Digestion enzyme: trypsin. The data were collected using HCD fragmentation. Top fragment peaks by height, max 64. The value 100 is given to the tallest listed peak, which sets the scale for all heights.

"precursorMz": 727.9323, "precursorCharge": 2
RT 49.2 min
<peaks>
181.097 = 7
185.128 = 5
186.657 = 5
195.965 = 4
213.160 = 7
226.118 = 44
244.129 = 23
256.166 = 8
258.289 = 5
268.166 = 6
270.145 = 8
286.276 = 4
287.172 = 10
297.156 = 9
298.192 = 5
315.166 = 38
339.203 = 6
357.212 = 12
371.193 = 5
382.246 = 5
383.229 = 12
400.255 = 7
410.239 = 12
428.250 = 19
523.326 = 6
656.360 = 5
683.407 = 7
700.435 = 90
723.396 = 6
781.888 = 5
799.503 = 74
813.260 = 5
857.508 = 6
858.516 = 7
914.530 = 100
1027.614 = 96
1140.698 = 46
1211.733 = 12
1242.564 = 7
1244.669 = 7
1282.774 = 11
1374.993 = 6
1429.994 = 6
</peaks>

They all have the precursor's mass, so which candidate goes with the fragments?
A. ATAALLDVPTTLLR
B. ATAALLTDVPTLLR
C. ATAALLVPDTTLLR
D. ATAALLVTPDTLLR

Final answer: A, ATAALLDVPTTLLR.

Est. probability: 99%
Ions assigned: 914.530: y8; 1027.614: y9; 700.435: y6; 799.503: y7; 1140.698: y10; 226.118: b3-H2O; 315.166: b4; 244.129: b3; 428.250: b5; 410.239: b5-H2O; 1211.733: y11; 357.212: internal TAAL; 1282.774: y12; 287.172: a4; 297.156: b4-H2O; 256.166: internal AAL; 683.407: y6-NH3; 400.255: y7^2; 523.326: b6-H2O; 656.360: b7; 185.128: internal AL